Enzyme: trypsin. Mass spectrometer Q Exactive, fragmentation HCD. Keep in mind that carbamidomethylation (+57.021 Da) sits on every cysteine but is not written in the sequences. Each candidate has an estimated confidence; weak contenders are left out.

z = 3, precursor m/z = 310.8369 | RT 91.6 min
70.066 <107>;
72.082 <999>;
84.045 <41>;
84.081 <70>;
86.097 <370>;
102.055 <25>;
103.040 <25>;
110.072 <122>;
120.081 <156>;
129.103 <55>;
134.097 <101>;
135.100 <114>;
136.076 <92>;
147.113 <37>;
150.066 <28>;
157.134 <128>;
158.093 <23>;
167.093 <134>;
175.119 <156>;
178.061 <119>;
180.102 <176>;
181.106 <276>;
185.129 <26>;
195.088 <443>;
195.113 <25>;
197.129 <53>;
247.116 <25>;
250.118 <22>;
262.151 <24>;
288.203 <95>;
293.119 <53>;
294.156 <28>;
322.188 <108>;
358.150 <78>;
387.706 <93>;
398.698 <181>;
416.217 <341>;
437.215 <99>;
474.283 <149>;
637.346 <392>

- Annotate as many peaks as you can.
    72.082 V immonium
  86.097 L/I immonium
  110.072 H immonium
  129.103 a2
  136.076 Y immonium
  158.093 y1-NH3
  167.093 int(GH-CO)
  175.119 y1
  195.088 int(GH)
  288.203 y2
  294.156 b3
  358.150 int(GHY)
  387.706 y5(2+)
  416.217 y6(2+)
  474.283 y3
  637.346 y4

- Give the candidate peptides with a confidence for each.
  VGHYWLR
Match confidence: secure, 99%
Competing matches: n/a

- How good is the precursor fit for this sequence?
  The computed m/z is 310.8363; the error is therefore +1.8 ppm.